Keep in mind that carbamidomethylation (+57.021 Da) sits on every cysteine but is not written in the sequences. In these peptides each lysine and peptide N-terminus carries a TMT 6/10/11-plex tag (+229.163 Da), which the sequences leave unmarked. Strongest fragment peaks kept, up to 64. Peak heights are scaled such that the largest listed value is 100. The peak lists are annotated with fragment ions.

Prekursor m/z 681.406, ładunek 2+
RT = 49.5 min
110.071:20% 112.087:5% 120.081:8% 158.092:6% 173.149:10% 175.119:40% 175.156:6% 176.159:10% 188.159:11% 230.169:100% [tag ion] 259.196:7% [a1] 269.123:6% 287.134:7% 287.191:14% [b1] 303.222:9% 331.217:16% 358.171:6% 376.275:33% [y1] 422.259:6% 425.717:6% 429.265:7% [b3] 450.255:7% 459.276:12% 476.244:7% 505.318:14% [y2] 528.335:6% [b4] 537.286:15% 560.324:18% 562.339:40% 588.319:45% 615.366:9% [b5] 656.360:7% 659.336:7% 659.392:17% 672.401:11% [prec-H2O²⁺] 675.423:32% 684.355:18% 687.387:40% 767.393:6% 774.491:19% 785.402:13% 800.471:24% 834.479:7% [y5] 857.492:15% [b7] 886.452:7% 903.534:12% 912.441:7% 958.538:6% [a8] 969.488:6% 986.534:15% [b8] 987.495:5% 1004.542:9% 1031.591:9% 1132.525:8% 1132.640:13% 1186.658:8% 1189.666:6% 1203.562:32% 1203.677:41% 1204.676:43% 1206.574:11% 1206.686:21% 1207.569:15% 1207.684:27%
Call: GAAVSIEEK, probable
PTMs: only the fixed ones | Elemental formula: C54[13C]8H106N12[15N]2O19 | Theoretical neutral mass: 1360.7968 Da | Matched intensity: 24% | Bond coverage: 6 of 8 | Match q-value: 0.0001 | Organism: Drosophila melanogaster | Measured neutral mass: 1360.797 Da | Order not shown by the fragments: I6-E7

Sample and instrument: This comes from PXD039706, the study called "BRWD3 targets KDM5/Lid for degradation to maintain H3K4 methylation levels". Species: Drosophila melanogaster. Sample details: material: embryos; time: 18-24 h after egg laying; extract: anti-HA immunoprecipitation; mixed conditions: BRWD3-HA IP and Oregon-R control IP, 3 replicates each. The protein sample was treated with trypsin for digestion. Acquisition details: instrument Orbitrap Fusion, fragmentation HCD.